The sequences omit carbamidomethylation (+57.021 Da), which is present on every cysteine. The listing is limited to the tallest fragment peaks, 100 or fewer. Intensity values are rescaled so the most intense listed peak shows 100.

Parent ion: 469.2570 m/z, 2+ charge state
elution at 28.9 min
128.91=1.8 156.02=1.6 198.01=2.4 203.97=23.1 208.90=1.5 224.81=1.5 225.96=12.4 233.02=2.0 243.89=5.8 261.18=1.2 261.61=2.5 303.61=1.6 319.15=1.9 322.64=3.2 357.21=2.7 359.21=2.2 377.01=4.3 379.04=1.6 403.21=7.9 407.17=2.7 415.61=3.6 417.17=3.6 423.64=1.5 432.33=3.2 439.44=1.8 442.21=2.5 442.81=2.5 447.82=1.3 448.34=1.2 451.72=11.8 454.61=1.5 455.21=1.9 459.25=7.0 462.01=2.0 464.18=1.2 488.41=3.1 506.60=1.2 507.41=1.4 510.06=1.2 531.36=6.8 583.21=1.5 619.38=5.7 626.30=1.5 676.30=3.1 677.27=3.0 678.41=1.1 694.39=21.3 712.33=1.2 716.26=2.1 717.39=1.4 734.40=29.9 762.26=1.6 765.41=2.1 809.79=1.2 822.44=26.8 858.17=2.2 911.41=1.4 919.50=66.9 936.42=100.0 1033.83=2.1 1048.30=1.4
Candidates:
  DKYVIDGK: firm
Molecular formula: C42H68N10O14; Bonds covered: 6 of 7; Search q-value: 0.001; Taxon: Desulfonema magnum; Residues whose order the peaks leave open: G7-K8
Ions assigned: 734.40 (b6) | 822.44 (y7) | 203.97 (y2) | 694.39 (y6) | 225.96 (b2-H2O) | 531.36 (y5) | 619.38 (b5) | 432.33 (y4) | 676.30 (y6-H2O) | 488.41 (b4-H2O) | 407.17 (b3)

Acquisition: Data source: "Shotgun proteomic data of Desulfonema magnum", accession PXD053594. The sample comes from Desulfonema magnum str. Montpellier. Experimental condition: material: cells; medium: 3-phenylpropanoate; extract: whole-cell lysate, in-solution tryptic digest (shotgun). Protease: trypsin. Analysis was carried out on Bruker Daltonics amaZon series. Expect fragment mass errors of up to 0.5 m/z.